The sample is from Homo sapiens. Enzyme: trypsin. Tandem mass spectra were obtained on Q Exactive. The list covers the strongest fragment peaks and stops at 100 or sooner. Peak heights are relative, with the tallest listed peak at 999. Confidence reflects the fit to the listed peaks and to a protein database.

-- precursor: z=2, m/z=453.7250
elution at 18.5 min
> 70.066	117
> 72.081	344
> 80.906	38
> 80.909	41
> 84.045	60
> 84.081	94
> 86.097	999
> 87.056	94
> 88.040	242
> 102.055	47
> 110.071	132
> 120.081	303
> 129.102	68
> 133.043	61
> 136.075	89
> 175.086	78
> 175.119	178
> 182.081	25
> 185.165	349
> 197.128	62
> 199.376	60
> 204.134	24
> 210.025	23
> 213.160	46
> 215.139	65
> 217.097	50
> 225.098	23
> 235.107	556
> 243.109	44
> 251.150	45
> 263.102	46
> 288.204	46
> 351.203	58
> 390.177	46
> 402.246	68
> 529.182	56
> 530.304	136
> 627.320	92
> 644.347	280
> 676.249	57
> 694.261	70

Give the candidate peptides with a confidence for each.
DFNQNIR 0.99

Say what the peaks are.
* 84.045 = Q-NH3 immonium
* 86.097 = L/I immonium
* 87.056 = N immonium
* 88.040 = a1
* 120.081 = F immonium
* 175.119 = y1
* 235.107 = a2
* 243.109 = int. NQ
* 263.102 = b2
* 288.204 = y2
* 390.177 = int. FNQ
* 402.246 = y3
* 530.304 = y4
* 627.320 = y5-NH3
* 644.347 = y5

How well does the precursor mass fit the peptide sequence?
The deviation from the calculated m/z of 453.7250 is -0.1 ppm.

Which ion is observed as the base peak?
m/z 86.097, ion L/I immonium, the immonium ion of leucine or isoleucine.